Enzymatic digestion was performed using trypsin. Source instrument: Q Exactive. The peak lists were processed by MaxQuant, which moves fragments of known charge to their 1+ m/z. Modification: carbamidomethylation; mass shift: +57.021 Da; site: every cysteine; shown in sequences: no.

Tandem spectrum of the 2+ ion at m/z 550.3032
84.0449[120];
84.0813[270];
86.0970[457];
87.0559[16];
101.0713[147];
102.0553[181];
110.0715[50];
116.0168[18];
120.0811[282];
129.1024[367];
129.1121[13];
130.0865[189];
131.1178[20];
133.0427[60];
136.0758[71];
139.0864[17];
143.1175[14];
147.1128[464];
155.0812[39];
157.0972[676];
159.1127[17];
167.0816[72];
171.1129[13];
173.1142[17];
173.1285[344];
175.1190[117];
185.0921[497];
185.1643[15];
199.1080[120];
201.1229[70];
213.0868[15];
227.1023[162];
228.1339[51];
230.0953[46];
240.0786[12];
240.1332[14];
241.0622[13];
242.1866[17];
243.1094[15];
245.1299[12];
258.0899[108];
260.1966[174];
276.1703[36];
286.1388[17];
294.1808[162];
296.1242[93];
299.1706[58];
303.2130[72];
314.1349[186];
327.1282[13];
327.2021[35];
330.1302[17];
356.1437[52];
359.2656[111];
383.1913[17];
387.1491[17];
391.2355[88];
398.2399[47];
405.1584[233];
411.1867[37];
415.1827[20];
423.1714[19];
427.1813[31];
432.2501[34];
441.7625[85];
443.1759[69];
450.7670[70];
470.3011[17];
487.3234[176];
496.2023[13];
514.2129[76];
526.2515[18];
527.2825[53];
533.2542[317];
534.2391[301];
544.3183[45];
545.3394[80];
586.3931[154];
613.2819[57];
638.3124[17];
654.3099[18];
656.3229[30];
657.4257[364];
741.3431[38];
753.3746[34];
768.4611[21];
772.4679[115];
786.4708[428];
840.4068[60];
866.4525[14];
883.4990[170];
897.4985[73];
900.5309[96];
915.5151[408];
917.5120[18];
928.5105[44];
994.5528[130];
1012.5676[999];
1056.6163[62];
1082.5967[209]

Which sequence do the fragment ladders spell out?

The precursor at m/z 550.3032, charge 2+, has a neutral mass of 1098.592 Da.

y series, reading in from the C-terminus, initial value water plus a proton (19.018):
y1 147.1128: +128.0950 = K
y2 260.1966: +113.0838 = L/I
y3 359.2656: +99.0690 = V
y4 487.3234: +128.0578 = Q
y5 586.3931: +99.0697 = V
y6 657.4257: +71.0326 = A
y7 786.4708: +129.0451 = E
y8 915.5151: +129.0443 = E
y9 1012.5676: +97.0525 = P
How far from the last y ion to MH+? 87.03 = S

We read the b series from the N-terminus, starting from a proton (1.007):
b2 185.0921: +184.0848 = a gap consistent with P + S
b3 314.1349: +129.0428 = E
b4 443.1759: +129.0410 = E
b5 514.2129: +71.0370 = A
b6 613.2819: +99.0690 = V
b7 741.3431: +128.0612 = Q
b8 840.4068: +99.0637 = V
Whole peptide (MH+, less water) minus the last b ion: 241.18 = a gap consistent with K + L/I

Calculated mass 1098.592 Da; matched peptide SPEEAVQVIK. Telling L from I takes more than these masses.

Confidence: very high
Marked peaks:
- 84.0449: immonium E-18
- 84.0813: immonium K-17
- 86.0970: immonium L/I
- 101.0713: immonium Q
- 102.0553: immonium E
- 129.1024: y(1)-18
- 130.0865: y(1)-17
- 143.1175: internal AV-28
- 147.1128: y(1)
- 157.0972: a(2)
- 167.0816: b(2)-18
- 171.1129: internal AV
- 185.0921: b(2)
- 199.1080: internal PE-28
- 227.1023: internal PE
- 228.1339: internal VQ
- 242.1866: y(2)-18
- 260.1966: y(2)
- 286.1388: a(3)
- 296.1242: b(3)-18
- 299.1706: internal AVQ
- 314.1349: b(3)
- 327.2021: internal VQV
- 330.1302: internal EEA
- 356.1437: internal PEE
- 359.2656: y(3)
- 398.2399: internal AVQV
- 415.1827: a(4)
- 427.1813: internal PEEA
- 443.1759: b(4)
- 470.3011: y(4)-17
- 487.3234: y(4)
- 496.2023: b(5)-18
- 514.2129: b(5)
- 526.2515: internal PEEAV
- 586.3931: y(5)
- 613.2819: b(6)
- 654.3099: internal PEEAVQ
- 657.4257: y(6)
- 741.3431: b(7)
- 768.4611: y(7)-18
- 786.4708: y(7)
- 840.4068: b(8)
- 897.4985: y(8)-18
- 915.5151: y(8)
- 994.5528: y(9)-18
- 1012.5676: y(9)